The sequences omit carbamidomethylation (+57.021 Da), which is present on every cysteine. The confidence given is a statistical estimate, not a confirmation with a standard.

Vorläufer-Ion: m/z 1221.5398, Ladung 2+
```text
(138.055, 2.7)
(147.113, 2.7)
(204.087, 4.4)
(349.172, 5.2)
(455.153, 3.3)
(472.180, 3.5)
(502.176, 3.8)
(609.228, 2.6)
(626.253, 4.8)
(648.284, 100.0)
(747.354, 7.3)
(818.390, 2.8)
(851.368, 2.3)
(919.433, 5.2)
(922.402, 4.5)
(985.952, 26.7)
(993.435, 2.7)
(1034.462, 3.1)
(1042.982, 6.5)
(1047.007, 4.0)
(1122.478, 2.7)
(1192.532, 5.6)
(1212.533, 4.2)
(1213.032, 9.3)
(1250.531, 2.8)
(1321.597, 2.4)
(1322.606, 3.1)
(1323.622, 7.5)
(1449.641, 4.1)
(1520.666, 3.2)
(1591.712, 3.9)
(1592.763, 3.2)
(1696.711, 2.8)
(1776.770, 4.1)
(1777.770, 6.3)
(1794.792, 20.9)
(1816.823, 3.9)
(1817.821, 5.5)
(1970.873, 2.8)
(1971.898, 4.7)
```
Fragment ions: 147.113 is y1 +K, 349.172 is y3 +SD, 648.284 is y6 +PSD, 747.354 is y7 +V, 818.390 is y8 +A, 919.433 is y9 +T, 1034.462 is y10 +D, 1192.532 is y12 +GT, 1449.641 is y14 +EQ, 1520.666 is y15 +A, 1591.712 is y16 +A, 1816.823 is y18 +PQ, 985.952 is y20++ +PG, 1042.982 is y21++ +N, 472.180 is b5, 626.253 is b7 +PG, 851.368 is b9 +PQ, 922.402 is b10 +A, 993.435 is b11 +A, 1122.478 is b12 +E, 1250.531 is b13 +Q, 1794.792 is b19, 455.153 is b5-NH3, 609.228 is b7-NH3, 1776.770 is b19-H2O, 1777.770 is b19-NH3, 1212.533 is p-H2O++, 1213.032 is p-NH3++, 502.176 is internal-PSDSD, 1817.821 is y18 M+1
Peptide: GQGDNPGPQAAEQGTDTAVPSDSDK
Match confidence: very strong, 99%
Elemental formula: C97H152N30O44
Error: +2.9 ppm
Bond coverage: 15 of 24
Taxon: Homo sapiens
Observed mass: 2441.065 Da
Stretches of unproven order: G1-D4, P6-G7, P8-Q9, G14-T15, P20-D22, S23-D24

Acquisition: This one is from Homo sapiens. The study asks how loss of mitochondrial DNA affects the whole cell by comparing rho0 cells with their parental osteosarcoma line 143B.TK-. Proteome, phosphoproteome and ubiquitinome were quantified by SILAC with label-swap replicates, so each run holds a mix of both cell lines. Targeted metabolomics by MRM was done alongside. The sample: material: cells; strain: 143B.TK- and its rho0 derivative (mixed); method: SILAC labelling, Q Exactive; silac mix: rho0 cells versus parental 143B.TK- cells. For these spectra the fragmentation method was HCD.